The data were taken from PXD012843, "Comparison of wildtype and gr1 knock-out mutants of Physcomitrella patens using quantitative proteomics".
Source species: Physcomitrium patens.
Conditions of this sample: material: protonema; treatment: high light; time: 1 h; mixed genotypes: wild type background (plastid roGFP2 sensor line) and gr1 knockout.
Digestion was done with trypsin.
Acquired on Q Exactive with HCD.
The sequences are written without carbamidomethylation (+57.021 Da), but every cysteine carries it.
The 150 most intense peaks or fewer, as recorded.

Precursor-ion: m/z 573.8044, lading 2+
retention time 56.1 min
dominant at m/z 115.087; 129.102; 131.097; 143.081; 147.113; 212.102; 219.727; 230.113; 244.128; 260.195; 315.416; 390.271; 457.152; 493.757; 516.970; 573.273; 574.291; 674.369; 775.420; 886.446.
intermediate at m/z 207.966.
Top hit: AATQTGEEVLK [0.99]
Modifications: none
Molecular formula: C48H83N13O19
Calculated mass: 1145.5928 Da
Precursor mass error: +1.2 ppm
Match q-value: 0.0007
Organism: Physcomitrium patens
Observed mass: 1145.594 Da
Ions assigned: [(115.087, "a_2"), (129.102, "y_1-H2O"), (143.081, "b_2"), (147.113, "y_1"), (212.102, "TQ-H2O internal"), (230.113, "TQ internal"), (244.128, "b_3"), (260.195, "y_2"), (493.757, "y_9-H2O 2+"), (674.369, "y_6"), (775.420, "y_7"), (886.446, "y_8-NH3")]